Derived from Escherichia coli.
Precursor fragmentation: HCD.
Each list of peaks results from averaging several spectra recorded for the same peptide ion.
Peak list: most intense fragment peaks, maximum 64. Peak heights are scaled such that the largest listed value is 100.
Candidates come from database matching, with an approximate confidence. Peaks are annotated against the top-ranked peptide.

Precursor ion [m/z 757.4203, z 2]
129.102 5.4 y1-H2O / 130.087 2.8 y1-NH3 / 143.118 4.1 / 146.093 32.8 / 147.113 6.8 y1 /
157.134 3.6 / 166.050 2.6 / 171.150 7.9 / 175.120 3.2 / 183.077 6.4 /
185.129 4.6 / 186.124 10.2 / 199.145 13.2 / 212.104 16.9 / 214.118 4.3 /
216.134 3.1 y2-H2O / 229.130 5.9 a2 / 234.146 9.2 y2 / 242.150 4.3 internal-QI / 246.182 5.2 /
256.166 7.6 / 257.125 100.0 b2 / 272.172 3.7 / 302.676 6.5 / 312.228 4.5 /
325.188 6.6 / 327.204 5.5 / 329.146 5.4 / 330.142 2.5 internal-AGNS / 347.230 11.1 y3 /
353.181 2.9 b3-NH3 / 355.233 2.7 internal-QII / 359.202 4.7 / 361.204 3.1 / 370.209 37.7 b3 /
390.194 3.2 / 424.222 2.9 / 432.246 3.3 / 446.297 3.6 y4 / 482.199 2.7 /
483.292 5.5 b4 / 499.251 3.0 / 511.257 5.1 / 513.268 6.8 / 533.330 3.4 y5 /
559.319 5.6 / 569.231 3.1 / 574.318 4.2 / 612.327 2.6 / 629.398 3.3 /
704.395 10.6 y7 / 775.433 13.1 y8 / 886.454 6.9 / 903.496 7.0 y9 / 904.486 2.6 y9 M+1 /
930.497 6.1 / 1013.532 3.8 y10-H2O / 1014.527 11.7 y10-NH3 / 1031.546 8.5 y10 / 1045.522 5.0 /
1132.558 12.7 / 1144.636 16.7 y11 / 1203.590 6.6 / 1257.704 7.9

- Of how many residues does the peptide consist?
  Peptide length = 14 residues.

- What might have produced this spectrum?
  [Carbamidomethyl]-AQIIQQAGNSVLSK
Confidence in the match: secure, 99%

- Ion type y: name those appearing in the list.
  y1, y2, y3, y4, y5, y7, y8, y9, y10 and y11.

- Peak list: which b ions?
  b2, b3 and b4.

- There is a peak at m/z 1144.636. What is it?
  The m/z 1144.636 peak is y11, meaning the last 11 residues (IQQAGNSVLSK), charge 1+.

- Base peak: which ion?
  The signal at m/z 257.125 is annotated b2: the first 2 residues (AQ), charge 1+.